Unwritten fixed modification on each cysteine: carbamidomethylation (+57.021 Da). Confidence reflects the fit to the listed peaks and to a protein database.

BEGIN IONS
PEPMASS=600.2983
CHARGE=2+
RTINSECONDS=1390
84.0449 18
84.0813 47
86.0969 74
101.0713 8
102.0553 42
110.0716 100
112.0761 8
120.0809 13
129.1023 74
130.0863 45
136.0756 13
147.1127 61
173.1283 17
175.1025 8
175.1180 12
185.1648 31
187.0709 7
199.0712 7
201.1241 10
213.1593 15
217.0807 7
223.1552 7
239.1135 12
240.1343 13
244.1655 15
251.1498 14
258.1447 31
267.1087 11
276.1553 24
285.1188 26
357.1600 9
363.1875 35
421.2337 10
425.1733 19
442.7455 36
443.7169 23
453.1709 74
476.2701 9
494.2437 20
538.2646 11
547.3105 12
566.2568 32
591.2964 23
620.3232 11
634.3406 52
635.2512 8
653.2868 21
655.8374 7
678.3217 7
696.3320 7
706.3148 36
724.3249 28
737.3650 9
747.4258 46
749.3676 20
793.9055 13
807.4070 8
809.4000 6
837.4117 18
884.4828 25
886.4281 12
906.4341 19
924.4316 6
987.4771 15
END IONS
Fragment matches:
immonium E-H2O	84.04
immonium K-NH3	84.08
immonium L/I	86.10
immonium E	102.06
immonium H	110.07
y1-H2O	129.10
y1-NH3	130.09
y1	147.11
internal-LS-CO	173.13
b2	187.07
internal-SE-H2O	199.07
internal-LS	201.12
internal-SE	217.08
internal-HL-CO	223.16
internal-EH-CO	239.11
internal-HL	251.15
y2-H2O	258.14
internal-EH	267.11
y2	276.16
y3	363.19
y8^2	442.75
b4	453.17
y4	476.27
a5	538.26
y5	547.31
b5	566.26
prec-H2O^2	591.30
y6	634.34
b6	653.29
a7	696.33
b7-H2O	706.31
b7	724.32
y7	747.43
b8	837.41
y8	884.48
b9-H2O	906.43
Match: [+27.9949]-ASEHLSALSEK (confidence 0.55); AS[+27.9949]EHLSALSEK (confidence 0.35)
Positional isomers that this scan does not fully resolve.
Neutral mass: 1198.582 Da

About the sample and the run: organism=Ursus arctos arctos. Recorded for this sample: material: blood plasma (EDTA); extract: 50K MWCO filter permeate. Protein cleavage by trypsin. The instrument was Q Exactive HF, and the fragmentation method was HCD.